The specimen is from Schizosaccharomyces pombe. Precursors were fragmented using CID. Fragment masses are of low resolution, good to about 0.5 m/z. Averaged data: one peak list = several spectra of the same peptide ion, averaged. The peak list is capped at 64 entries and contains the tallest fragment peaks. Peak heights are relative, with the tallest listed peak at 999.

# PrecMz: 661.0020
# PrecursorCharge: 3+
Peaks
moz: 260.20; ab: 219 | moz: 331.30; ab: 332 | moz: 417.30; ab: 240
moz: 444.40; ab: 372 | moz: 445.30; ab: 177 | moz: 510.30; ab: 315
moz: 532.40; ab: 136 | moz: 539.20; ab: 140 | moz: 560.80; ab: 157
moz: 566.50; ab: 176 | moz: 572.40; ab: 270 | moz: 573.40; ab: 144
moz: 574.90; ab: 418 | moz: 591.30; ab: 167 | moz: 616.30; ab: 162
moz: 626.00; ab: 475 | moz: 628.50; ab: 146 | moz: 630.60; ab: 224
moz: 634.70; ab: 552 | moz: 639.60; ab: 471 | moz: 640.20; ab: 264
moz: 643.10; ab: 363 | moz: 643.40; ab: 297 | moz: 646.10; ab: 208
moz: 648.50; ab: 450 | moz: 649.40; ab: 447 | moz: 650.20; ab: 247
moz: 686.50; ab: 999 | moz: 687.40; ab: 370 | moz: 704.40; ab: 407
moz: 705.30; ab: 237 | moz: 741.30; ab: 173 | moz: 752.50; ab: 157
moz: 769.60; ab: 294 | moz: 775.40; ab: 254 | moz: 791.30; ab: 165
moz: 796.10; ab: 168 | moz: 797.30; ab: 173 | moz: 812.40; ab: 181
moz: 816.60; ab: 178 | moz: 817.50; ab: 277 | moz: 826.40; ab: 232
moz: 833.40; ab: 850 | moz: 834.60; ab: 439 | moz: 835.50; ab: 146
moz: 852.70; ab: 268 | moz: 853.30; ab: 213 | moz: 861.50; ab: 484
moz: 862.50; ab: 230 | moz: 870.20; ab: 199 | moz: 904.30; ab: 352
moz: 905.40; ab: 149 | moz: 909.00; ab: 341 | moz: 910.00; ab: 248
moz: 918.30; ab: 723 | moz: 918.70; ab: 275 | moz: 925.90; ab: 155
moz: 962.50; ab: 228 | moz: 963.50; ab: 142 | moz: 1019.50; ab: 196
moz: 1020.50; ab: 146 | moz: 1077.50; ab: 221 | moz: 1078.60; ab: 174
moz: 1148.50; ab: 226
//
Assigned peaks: y2 (260.20), y3 (331.30), y4 (444.40), y5 (572.40), y6 (686.50), y7 (833.40), y7++ (417.30), y8 (962.50), y9 (1077.50), y11++ (639.60), y13++ (741.30), b6 (704.40), b7 (775.40), b9 (1019.50), b9++ (510.30), b10 (1148.50), b10++ (574.90), b11++ (648.50), b13++ (769.60), b15++ (861.50), b16++ (918.30), b16-H2O++ (909.00), y6 iso1 (687.40), y7 iso1 (834.60), y8 iso1 (963.50), b9 iso1 (1020.50), y9 iso1 (1078.60)
Leading candidate: IKEEGFAEDEFNQLALK (0.99)
Mods: none
Taxon: Schizosaccharomyces pombe
Order not shown by the fragments: I1-E4, G5-F6